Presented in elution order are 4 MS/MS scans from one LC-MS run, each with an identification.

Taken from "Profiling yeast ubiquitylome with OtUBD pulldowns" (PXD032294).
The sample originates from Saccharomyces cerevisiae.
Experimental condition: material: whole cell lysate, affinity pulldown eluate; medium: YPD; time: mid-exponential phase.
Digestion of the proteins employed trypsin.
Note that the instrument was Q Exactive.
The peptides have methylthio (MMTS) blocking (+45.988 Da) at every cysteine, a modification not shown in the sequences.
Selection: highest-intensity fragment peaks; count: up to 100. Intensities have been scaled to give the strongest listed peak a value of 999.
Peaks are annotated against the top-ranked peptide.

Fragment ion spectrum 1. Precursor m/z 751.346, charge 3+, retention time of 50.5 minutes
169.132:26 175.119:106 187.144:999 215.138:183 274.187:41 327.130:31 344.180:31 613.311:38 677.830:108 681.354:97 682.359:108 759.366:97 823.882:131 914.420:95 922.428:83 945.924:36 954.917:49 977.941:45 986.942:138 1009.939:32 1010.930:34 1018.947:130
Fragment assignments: 175.119 y1 +R; 613.311 y10^2; 677.830 y11^2 +E; 759.366 y12^2 +Y; 823.882 y13^2 +E; 1018.947 y16^2 +ENM(ox); 215.138 b2 +TI; 344.180 b3 +E; 945.924 y15-NH3^2; 986.942 y16-CH4SO^2; 1009.939 y16-H2O^2; 187.144 a2
Candidates:
1. TIENM(ox)EYEGEHHASYLRR isolated at M+1 | 90%
Chemical formula: C95H143N29O33S
Bond coverage: 7 of 17
Protein: High-affinity glutamine permease (GNP1, P48813)
Protein's organism: Saccharomyces cerevisiae

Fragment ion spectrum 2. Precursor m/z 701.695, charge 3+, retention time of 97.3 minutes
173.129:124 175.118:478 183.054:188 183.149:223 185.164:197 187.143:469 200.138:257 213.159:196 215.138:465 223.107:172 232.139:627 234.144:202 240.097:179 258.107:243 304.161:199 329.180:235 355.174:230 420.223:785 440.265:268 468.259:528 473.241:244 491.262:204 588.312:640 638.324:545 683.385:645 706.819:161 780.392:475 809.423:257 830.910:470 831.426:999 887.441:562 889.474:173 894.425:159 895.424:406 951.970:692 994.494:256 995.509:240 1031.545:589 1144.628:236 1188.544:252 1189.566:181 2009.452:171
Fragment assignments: 175.118 y1 +R; 304.161 y2 +E; 473.241 y7^2; 780.392 y13^2; 830.910 y14^2 +T; 887.441 y15^2 +L; 951.970 y16^2 +E; 200.138 b2 +AK; 329.180 b3 +E
Candidates:
1. AKELTALLSDDERLNEER isolated at M+1 | 90%
Chemical formula: C87H148N26O34
Bond coverage: 7 of 17
Protein: Epsin-1 (ENT1, Q12518)
Protein's organism: Saccharomyces cerevisiae

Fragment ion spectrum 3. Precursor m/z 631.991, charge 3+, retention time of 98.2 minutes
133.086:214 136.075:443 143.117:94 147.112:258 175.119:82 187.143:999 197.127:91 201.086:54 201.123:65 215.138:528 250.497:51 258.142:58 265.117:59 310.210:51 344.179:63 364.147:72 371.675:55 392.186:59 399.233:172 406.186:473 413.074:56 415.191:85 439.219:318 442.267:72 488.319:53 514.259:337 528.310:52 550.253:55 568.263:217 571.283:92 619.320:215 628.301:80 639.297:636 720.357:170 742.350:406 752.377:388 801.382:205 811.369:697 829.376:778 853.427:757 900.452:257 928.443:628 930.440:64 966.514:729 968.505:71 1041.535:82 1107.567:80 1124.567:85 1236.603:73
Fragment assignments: 147.112 y1 +K; 439.219 y3 +YE; 568.263 y4 +E; 639.297 y5 +A; 752.377 y6 +L; 853.427 y7 +T; 966.514 y8 +I; 399.233 b3 +RIE; 514.259 b4 +N(deam); 571.283 b5 +G; 628.301 b6 +G; 742.350 b7 +N; 371.675 b7^2; 829.376 b8 +S; 415.191 b8^2; 928.443 b9 +V; 1041.535 b10 +I; 258.142 y2-H2O; 550.253 y4-H2O; 811.369 b8-H2O; 406.186 b8-H2O^2; 1124.567 b11-H2O; 619.320 b12-H2O^2; 801.382 b15-NH3^2; 900.452 a9; 187.143 int. IT-CO; 197.127 int. IT-H2O; 201.086 int. AE; 215.138 int. IT; 364.147 int. AEY; 136.075 immonium Y
Candidates:
1. RIEN(deam)GGNSVITLAEYEK | 99%
Chemical formula: C81H132N22O30
Bond coverage: 13 of 16
Protein: Signal recognition particle subunit SRP68 (SRP68, P38687)
Protein's organism: Saccharomyces cerevisiae

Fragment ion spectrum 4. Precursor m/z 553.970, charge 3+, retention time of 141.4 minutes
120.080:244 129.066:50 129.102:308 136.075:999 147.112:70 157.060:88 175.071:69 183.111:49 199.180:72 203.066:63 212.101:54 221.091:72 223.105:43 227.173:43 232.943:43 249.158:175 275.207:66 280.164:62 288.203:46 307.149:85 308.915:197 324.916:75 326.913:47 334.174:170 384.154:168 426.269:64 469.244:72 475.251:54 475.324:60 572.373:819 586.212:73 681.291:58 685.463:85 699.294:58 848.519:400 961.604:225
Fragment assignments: 147.112 y1 +K; 275.207 y2 +K; 475.324 y4 +SL; 572.373 y5 +P; 685.463 y6 +L; 848.519 y7 +Y; 961.604 y8 +I; 203.066 b2 +N(deam)S; 586.212 b5 +YGY; 699.294 b6 +I; 129.102 y1-H2O; 681.291 b6-H2O; 175.071 a2; 199.180 int. II-CO; 221.091 int. YG; 227.173 int. II; 334.174 int. GYI; 384.154 int. YGY; 426.269 int. PSLK; 136.075 immonium Y
Candidates:
1. N(deam)SYGYIIYLPSLKK | 98%
Chemical formula: C80H122N16O22
Bond coverage: 9 of 13